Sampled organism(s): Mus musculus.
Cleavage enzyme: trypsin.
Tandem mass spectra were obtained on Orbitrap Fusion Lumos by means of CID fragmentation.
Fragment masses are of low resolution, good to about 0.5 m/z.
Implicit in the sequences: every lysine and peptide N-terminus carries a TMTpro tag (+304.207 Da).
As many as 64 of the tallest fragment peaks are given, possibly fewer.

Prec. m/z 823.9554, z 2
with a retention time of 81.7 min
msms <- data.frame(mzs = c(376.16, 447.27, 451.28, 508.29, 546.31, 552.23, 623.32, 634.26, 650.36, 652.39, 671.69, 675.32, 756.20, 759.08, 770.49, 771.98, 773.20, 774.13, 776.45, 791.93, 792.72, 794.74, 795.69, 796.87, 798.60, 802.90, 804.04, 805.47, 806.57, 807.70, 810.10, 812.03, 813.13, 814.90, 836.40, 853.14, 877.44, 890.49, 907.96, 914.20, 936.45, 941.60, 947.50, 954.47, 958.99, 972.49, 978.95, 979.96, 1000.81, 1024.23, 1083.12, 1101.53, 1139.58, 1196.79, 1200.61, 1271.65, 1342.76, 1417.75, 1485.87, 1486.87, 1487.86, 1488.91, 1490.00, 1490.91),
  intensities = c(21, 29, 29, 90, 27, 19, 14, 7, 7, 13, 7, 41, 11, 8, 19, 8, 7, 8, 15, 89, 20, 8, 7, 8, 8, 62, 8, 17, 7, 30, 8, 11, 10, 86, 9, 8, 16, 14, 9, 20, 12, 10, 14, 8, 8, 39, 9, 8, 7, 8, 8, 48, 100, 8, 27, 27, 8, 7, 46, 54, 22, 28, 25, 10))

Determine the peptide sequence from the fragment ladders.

At charge 2+, a precursor m/z of 823.9554 gives a neutral mass of 1645.896 Da.

The y series is read from the C-terminus and starts from water plus a proton (19.018):
y1 451.28: +432.26 = K(+304.21)
y2 508.29: +57.01 = G
y3 623.32: +115.03 = D
y4 770.49: +147.17 = F
y? 972.49: +202.00 = a gap consistent with A + M, or C + V, or D + S, or T + T
y? 1101.53: +129.04 = E
y? 1200.61: +99.08 = V
y? 1271.65: +71.04 = A
From the final y ion to the full peptide (MH+): 375.25 = A with the terminal +304.21

b series, read from the N-terminus, beginning at a proton (1.007):
b1 376.16: +375.15 = A with the terminal +304.21
b2 447.27: +71.11 = A
b3 546.31: +99.04 = V
b4 675.32: +129.01 = E
b? 877.44: +202.12 = a gap consistent with A + M, or C + V, or D + S, or T + T
b? 1139.58: +262.14 = a gap consistent with D + F, or D + M(+15.99), or M + M, or V + Y
(MH+ - H2O) less the final b ion: 489.31 = a gap consistent with G + K(+304.21)

These steps get as far as AAVE<202.12>FDGK, leaving the gaps open.

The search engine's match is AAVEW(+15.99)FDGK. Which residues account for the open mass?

The gap of 202.12 is W(+15.99), calculated 202.074.
Its calculated mass is 1645.896 Da, and the precursor gives 1645.896.

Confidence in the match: good, 90%
Peaks accounted for: 451.28 -> y1, 508.29 -> y2, 623.32 -> y3, 770.49 -> y4, 972.49 -> y5, 1101.53 -> y6, 1200.61 -> y7, 1271.65 -> y8, 376.16 -> b1, 447.27 -> b2, 546.31 -> b3, 675.32 -> b4, 877.44 -> b5, 1139.58 -> b7, 954.47 -> y5-18, 814.90 -> precursor-18(2+)